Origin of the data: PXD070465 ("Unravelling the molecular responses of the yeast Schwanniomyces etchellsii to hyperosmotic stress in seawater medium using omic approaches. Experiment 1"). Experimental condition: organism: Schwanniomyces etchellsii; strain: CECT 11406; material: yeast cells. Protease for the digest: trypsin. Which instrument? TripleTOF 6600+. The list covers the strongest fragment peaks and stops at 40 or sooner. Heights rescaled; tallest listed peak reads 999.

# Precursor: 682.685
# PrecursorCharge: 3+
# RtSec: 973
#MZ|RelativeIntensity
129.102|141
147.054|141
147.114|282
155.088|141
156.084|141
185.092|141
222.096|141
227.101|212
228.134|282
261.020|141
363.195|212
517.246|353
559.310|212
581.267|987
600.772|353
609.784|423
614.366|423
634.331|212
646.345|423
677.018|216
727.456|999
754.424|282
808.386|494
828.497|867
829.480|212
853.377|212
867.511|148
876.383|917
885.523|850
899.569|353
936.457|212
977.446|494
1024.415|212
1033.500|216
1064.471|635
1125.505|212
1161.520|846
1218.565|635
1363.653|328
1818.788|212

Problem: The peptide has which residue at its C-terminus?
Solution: The residue is lysine (K).

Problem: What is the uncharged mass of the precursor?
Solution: The neutral mass is 2045.033 Da, from (m/z − 1.00728) × 3.

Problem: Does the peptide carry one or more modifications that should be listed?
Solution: None to report.

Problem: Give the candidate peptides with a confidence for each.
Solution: VRASSLLTGPSTDDSPVTDK (0.99)

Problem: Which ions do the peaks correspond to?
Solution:
- 129.102: y(1)-H2O
- 147.114: y(1)
- 185.092: internal PS
- 363.195: y(3)
- 559.310: y(5)
- 581.267: y(11)++
- 600.772: y(12)-H2O++
- 609.784: y(12)++
- 614.366: b(6)
- 634.331: b(13)-H2O++
- 646.345: y(6)
- 677.018: prec-NH3+++
- 727.456: b(7)
- 808.386: y(16)-NH3++
- 828.497: b(8)
- 867.511: b(9)-H2O
- 876.383: y(8)
- 885.523: b(9)
- 977.446: y(9)
- 1064.471: y(10)
- 1161.520: y(11)
- 1218.565: y(12)

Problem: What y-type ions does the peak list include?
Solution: y1, y3, y5, y6, y8, y9, y10, y11 and y12.